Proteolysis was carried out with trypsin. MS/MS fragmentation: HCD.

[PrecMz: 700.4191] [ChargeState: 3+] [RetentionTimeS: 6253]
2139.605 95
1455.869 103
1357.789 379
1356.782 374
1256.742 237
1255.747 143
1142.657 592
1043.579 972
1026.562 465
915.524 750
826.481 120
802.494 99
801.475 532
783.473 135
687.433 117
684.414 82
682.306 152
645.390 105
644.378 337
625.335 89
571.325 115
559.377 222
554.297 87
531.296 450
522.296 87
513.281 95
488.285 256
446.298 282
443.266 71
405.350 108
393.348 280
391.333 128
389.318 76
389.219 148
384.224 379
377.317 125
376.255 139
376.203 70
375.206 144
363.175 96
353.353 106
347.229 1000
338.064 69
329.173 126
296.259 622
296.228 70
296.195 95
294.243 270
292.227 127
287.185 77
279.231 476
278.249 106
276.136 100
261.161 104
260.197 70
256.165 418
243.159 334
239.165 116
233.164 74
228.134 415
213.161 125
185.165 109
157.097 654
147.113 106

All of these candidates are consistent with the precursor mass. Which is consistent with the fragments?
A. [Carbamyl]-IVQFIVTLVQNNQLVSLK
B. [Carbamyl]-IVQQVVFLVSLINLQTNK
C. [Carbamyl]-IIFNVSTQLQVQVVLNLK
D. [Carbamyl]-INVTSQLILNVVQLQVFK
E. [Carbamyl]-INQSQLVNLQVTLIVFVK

[Carbamyl]-IVQFIVTLVQNNQLVSLK, labeled A.

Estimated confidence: fairly high, 90%
What each peak is: y1 147.11, b1 157.10, int(IV-CO) 185.17, int(IV) 213.16, int(VQ) 228.13, int(FI-CO) 233.16, b2 256.17, y2 260.20, int(FI) 261.16, int(QF) 276.14, y3 347.23, int(VQF) 375.21, b3 384.22, int(QFI) 389.22, y4 446.30, int(VQFI) 488.29, b4-H2O 513.28, y9++ 522.30, b4 531.30, y5 559.38, b5 644.38, y6 687.43, y7-H2O 783.47, y7 801.48, b7-H2O 826.48, y8 915.52, y9-NH3 1026.56, y9 1043.58, y10 1142.66, y11 1255.75, y12 1356.78, y12 isotope 1357.79, y13 1455.87